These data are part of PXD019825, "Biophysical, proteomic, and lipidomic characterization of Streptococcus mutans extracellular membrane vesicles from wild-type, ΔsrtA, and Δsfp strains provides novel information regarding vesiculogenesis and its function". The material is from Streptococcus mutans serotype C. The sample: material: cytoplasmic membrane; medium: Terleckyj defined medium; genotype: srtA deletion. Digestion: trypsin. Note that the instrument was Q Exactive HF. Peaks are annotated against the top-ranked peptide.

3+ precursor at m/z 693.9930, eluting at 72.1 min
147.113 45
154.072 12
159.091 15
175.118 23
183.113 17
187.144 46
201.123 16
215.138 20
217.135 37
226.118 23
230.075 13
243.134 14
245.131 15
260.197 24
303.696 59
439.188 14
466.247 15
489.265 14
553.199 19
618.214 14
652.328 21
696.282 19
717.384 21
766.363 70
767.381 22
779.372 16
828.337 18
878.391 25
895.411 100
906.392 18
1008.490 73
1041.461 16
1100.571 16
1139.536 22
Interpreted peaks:
y1 +K	147.113
y2 +I	260.197
y4 +ND	489.265
y5 +Y	652.328
y6 +N	766.363
y7 +E	895.411
y8 +I	1008.490
y9 +M	1139.536
b9	828.337
y7-NH3	878.391
b5-H2O	439.188
b7-H2O	696.282
a2	201.123
IE-CO internal	215.138
LM-CO internal	217.135
ND internal	230.075
IE internal	243.134
LM internal	245.131
Candidate sequences:
  EVGNGQEGGLMIENYNDIK (confidence 0.99)
Error: -0.3 ppm
Intensity explained: 61%
Backbone bonds with an ion: 9 of 18
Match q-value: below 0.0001
Protein: Translation initiation factor IF-2 (infB, Q8DVP9)
Precursor neutral mass: 2078.957 Da
Order not fixed by the main ion series: E1-G9, N16-D17